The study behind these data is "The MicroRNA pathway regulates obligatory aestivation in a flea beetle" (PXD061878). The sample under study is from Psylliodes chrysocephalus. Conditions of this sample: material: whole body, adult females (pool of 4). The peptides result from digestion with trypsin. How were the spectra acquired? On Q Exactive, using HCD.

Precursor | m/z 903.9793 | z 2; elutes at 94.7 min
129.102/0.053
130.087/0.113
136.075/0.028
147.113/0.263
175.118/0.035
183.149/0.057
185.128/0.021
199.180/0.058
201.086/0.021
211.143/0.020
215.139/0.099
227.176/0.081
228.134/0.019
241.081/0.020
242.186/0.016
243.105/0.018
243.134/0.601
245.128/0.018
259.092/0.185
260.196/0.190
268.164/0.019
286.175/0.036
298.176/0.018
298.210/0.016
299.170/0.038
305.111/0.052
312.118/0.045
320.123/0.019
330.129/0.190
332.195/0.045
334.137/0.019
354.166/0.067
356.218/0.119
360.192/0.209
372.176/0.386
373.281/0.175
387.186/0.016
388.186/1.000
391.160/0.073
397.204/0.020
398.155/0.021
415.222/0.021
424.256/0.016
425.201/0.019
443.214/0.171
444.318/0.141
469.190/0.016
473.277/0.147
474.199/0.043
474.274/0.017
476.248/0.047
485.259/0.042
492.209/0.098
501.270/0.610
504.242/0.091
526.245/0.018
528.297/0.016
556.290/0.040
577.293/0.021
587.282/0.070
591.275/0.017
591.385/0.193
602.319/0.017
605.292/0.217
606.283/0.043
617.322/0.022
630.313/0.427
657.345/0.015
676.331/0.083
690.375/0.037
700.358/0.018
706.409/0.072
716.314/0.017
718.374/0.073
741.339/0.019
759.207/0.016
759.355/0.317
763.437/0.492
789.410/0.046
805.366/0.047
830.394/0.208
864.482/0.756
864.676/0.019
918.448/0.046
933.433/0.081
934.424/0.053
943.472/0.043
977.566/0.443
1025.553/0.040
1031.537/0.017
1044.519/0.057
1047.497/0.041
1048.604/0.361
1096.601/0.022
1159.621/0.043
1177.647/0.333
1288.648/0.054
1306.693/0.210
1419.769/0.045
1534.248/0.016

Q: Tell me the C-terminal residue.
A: Lysine, symbol K.

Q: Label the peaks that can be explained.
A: 147.113 (y1 +K); 260.196 (y2 +I); 373.281 (y3 +L); 444.318 (y4 +A); 591.385 (y5 +F); 706.409 (y6 +D); 763.437 (y7 +G); 864.482 (y8 +T); 977.566 (y9 +I); 1048.604 (y10 +A); 1177.647 (y11 +E); 1306.693 (y12 +E); 1419.769 (y13 +L); 388.186 (b3 +(pyro)-QYI); 501.270 (b4 +L); 630.313 (b5 +E); 759.355 (b6 +E); 830.394 (b7 +A); 943.472 (b8 +I); 1044.519 (b9 +T); 129.102 (y1-H2O); 130.087 (y1-NH3); 242.186 (y2-H2O); 741.339 (b6-H2O); 360.192 (a3); 473.277 (a4); 602.319 (a5); 185.128 (int(AI)); 199.180 (int(IL-CO)); 201.086 (int(EA)); 215.139 (int(IT)); 227.176 (int(IL)); 241.081 (int(EE-H2O)); 243.134 (int(LE)); 259.092 (int(EE)); 268.164 (int(AIT-H2O)); 286.175 (int(AIT)); 298.210 (int(ALI)); 312.118 (int(EEA-H2O)); 320.123 (int(GDF)); 330.129 (int(EEA)); 332.195 (int(FAL)); 334.137 (int(DFA)); 354.166 (int(LEE-H2O)); 356.218 (int(ILE)); 372.176 (int(LEE)); 387.186 (int(ITGD)); 391.160 (int(GDFA)); 415.222 (int(EAIT)); 443.214 (int(LEEA)); 485.259 (int(ILEE)); 136.075 (Y immonium)

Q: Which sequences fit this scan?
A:
1) (pyro)-QYILEEAITGDFALIK (99%)

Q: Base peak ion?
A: m/z 388.186 is identified as b3, representing the first 3 residues (QYI), charge 1+.